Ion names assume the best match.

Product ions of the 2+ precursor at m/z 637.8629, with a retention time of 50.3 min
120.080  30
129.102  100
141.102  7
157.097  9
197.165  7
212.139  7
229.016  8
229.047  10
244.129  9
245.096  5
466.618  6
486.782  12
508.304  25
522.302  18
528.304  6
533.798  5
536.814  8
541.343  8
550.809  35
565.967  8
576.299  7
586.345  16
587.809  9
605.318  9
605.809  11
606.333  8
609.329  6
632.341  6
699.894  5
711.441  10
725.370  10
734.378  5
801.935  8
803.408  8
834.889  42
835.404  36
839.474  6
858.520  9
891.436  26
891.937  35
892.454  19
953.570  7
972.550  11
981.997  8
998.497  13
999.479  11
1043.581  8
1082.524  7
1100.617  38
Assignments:
y9 734.38
b5 541.34
b7 711.44
b8 858.52
b10 972.55
b10(2+) 486.78
b11 1043.58
b11(2+) 522.30
b12 1100.62
b12(2+) 550.81
y2-18 157.10
Imm-F 120.08
Candidate: KGGK(cam)IGLFGGAGVG (confidence 35%) or something unlisted (confidence 65%)
Neutral mass: 1273.711 Da

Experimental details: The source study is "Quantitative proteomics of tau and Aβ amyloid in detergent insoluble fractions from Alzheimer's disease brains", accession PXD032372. organism=Homo sapiens. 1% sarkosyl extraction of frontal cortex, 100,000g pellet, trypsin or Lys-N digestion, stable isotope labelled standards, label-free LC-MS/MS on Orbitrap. Sample conditions: material: frontal cortex; clinical group: Alzheimer's disease. The proteins had been digested by Lys-N. Instrument: Orbitrap Eclipse (fragmentation by HCD).